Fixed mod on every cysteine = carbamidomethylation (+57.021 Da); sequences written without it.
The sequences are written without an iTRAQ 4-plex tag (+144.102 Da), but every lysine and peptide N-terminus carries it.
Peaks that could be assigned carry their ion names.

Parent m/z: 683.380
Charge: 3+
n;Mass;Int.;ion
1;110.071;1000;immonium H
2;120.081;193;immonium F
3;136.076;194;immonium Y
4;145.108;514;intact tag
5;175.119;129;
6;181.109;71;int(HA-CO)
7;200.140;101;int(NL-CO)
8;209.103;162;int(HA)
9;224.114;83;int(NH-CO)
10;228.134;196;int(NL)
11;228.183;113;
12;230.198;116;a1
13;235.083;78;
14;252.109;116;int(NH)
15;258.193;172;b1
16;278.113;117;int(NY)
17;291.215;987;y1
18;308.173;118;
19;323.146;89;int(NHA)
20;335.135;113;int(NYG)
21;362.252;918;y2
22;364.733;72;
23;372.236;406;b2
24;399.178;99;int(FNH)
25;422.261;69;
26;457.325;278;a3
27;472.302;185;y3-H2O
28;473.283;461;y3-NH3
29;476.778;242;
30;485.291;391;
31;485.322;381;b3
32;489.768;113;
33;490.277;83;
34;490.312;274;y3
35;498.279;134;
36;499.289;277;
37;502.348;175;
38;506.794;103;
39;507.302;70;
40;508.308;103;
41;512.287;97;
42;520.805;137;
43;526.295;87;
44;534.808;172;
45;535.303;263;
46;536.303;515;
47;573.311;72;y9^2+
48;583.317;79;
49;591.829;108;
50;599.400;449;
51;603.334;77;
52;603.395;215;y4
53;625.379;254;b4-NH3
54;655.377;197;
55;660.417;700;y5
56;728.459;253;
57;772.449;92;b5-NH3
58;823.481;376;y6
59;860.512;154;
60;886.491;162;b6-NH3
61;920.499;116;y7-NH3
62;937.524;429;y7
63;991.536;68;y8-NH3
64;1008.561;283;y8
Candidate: LNLR[+0.9840]FNHANYGLQAK (prob. 90%)
Chemical formula: C87[13C]6H146N26[15N]2O24; Monoisotopic mass: 2047.1207 Da; Source protein: Flavin-containing monooxygenase (Gm4846, B2RWH8); Position in protein: 261-275; Organism: Mus musculus; Order taken from the database: R4-N6

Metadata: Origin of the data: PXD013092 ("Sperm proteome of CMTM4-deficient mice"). Sample from Mus musculus. Recorded for this sample: material: sperm; itraq mix: Cmtm4 knockout and wild type. For digestion, trypsin was used. The instrument used was Q Exactive.